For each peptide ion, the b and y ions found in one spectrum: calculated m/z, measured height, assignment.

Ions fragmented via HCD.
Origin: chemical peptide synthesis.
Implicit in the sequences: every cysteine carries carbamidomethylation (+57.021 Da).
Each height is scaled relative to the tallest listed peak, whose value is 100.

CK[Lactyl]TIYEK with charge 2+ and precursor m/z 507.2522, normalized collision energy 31
147.113	100	y1
276.155	35	y2
361.154	11	b2
427.237	6	y6^2
439.219	49	y3
552.303	17	y4
653.350	56	y5
738.349	4	b5
853.467	6	y6

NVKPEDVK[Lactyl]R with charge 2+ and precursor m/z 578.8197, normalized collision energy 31
175.119	8	y1
214.119	15	b2
342.214	2	b3
375.235	1	y2
408.217	6	y6^2
439.266	1	b4
472.264	36	y7^2
474.303	7	y3
521.798	1	y8^2
568.309	1	b5
589.330	5	y4
683.336	1	b6
718.373	2	y5
782.404	1	b7
815.426	100	y6
943.521	16	y7
982.520	1	b8

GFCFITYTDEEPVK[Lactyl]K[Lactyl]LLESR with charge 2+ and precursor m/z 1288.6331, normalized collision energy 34
175.119	17	y1
205.097	14	b2
262.151	52	y2
365.128	38	b3
391.194	22	y3
504.278	23	y4
512.196	3	b4
617.362	27	y5
817.478	27	y6
1017.594	19	y7
1116.662	4	y8
1213.715	100	y9
1342.758	26	y10
1471.800	33	y11
1586.827	29	y12
1687.875	48	y13
1850.938	22	y14
1951.986	31	y15

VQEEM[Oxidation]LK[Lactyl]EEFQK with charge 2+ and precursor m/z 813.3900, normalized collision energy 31
147.113	44	y1
228.134	100	b2
275.171	14	y2
357.177	24	b3
422.240	30	y3
486.219	23	b4
551.282	49	y4
633.255	8	b5
635.305	10	y9^2
680.325	65	y5
746.339	3	b6
880.441	26	y6
993.525	31	y7
1075.498	6	b8
1140.561	26	y8
1269.603	19	y9
1398.646	26	y10

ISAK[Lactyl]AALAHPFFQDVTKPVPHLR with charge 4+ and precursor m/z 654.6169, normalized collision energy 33
175.119	13	y1
201.123	18	b2
261.661	2	y4^2
272.160	15	b3
288.203	6	y2
359.722	3	y6^2
423.769	5	y7^2
472.277	2	b4
522.315	29	y4
523.827	3	y9^2
560.979	5	y14^3
581.341	2	y10^2
614.351	2	b6
621.383	2	y5
645.370	3	y11^2
691.718	11	y18^3
715.397	15	y19^3
718.436	100	y6
718.904	6	y12^2
782.102	17	y20^3
792.438	7	y13^2
805.781	8	y21^3
834.792	13	y22^3
840.965	56	y14^2
846.531	12	y7
909.494	13	y15^2
945.013	7	y16^2
947.578	19	y8
1001.555	7	y17^2
1037.073	13	y18^2
1046.647	5	y9
1047.573	15	b19^2
1072.592	17	y19^2
1161.674	7	y10
1172.650	3	y20^2
1436.801	2	y12
1680.922	9	y14

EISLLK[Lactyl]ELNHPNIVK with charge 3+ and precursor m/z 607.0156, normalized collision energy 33
147.113	77	y1
243.134	29	b2
246.181	31	y2
330.166	26	b3
354.214	4	y6^2
359.265	8	y3
411.235	6	y7^2
443.250	30	b4
467.777	8	y8^2
473.308	8	y4
532.298	14	y9^2
556.334	6	b5
570.361	99	y5
625.343	4	b10^2
632.356	100	y10^2
688.898	82	y11^2
707.420	25	y6
745.440	17	y12^2
756.450	3	b6
787.433	2	b13^2
788.956	42	y13^2
821.463	30	y7
934.547	48	y8
1063.589	73	y9
1263.706	33	y10
1376.790	11	y11

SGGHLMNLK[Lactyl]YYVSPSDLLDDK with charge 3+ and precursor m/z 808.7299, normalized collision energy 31
145.061	3	b2
147.113	42	y1
189.087	14	y3^2
202.082	6	b3
262.140	16	y2
339.141	5	b4
377.167	19	y3
403.201	2	y7^2
451.727	14	y8^2
452.225	38	b5
505.758	28	b9^2
583.266	7	b6
603.335	9	y5
697.309	4	b7
718.356	3	b12^2
718.362	3	y6
805.394	14	y7
810.393	31	b8
810.398	31	b14^2
902.447	47	y8
921.462	6	y15^2
989.479	100	y9
1010.509	82	b9
1024.511	7	b18^2
1088.547	20	y10
1140.564	4	y19^2
1173.572	16	b10
1251.610	21	y11
1336.635	7	b11
1414.674	20	y12
1435.704	4	b12

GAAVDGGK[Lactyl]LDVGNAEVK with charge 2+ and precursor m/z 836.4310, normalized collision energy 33
129.066	20	b2
147.113	14	y1
200.103	100	b3
246.181	19	y2
299.171	13	b4
375.224	8	y3
414.198	10	b5
446.261	16	y4
471.220	7	b6
528.241	3	b7
560.304	9	y5
572.814	1	y10^2
617.325	53	y6
716.394	45	y7
728.357	3	b8
772.402	2	y15^2
831.421	56	y8
944.505	65	y9
956.468	3	b10
1055.537	1	b11
1112.558	2	b12
1144.621	13	y10
1201.642	19	y11
1258.664	53	y12
1373.691	73	y13
1472.759	6	y14
1543.796	2	y15

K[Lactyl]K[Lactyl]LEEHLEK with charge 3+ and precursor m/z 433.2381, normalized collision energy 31
147.113	100	y1
201.123	2	b2^2
263.653	5	y4^2
276.155	13	y2
328.174	11	y5^2
389.239	9	y3
401.239	15	b2
449.237	15	y7^2
455.237	16	b6^2
511.779	12	b7^2
514.324	2	b3
526.298	9	y4
549.295	11	y8^2
576.301	12	b8^2
643.366	4	b4
655.341	9	y5
772.409	5	b5
784.384	8	y6
897.468	1	y7
909.468	5	b6

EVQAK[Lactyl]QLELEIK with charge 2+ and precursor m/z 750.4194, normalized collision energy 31
147.113	100	y1
229.118	19	b2
260.197	29	y2
357.177	42	b3
389.239	10	y3
435.240	3	b7^2
502.324	8	y4
556.303	7	b9^2
628.330	12	b5
631.366	16	y5
744.450	21	y6
756.389	1	b6
872.509	29	y7
1072.625	32	y8
1143.662	23	y9
1271.721	8	y10
1353.726	1	b11

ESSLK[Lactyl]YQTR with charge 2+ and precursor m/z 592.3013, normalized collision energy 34
175.119	11	y1
217.082	4	b2
276.167	12	y2
304.114	4	b3
384.206	7	y5^2
404.225	24	y3
417.198	1	b4
440.748	4	y6^2
454.722	1	b7^2
484.264	1	y7^2
567.289	100	y4
767.405	79	y5
880.489	21	y6
908.436	2	b7
967.521	27	y7
1054.553	4	y8

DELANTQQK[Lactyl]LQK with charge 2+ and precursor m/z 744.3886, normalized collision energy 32
147.113	19	y1
245.077	100	b2
275.171	12	y2
358.161	52	b3
388.255	12	y3
422.748	1	y6^2
429.198	8	b4
473.272	2	y7^2
530.293	4	y8^2
543.241	1	b5
565.812	1	y9^2
588.372	17	y4
622.354	1	y10^2
644.289	5	b6
716.430	14	y5
772.347	1	b7
844.489	16	y6
900.406	2	b8
945.536	21	y7
1059.579	29	y8
1100.522	2	b9
1130.616	25	y9
1213.606	1	b10
1243.700	1	y10

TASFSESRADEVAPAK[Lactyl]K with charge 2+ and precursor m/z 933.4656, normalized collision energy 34
147.113	18	y1
173.092	11	b2
260.124	6	b3
347.229	62	y2
418.266	10	y3
515.319	77	y4
586.356	23	y5
640.791	7	b12^2
847.423	9	y15^2
1052.464	21	b10
1181.507	29	b11
1280.575	33	b12
1351.612	100	b13
1519.702	28	b15
1719.818	8	b16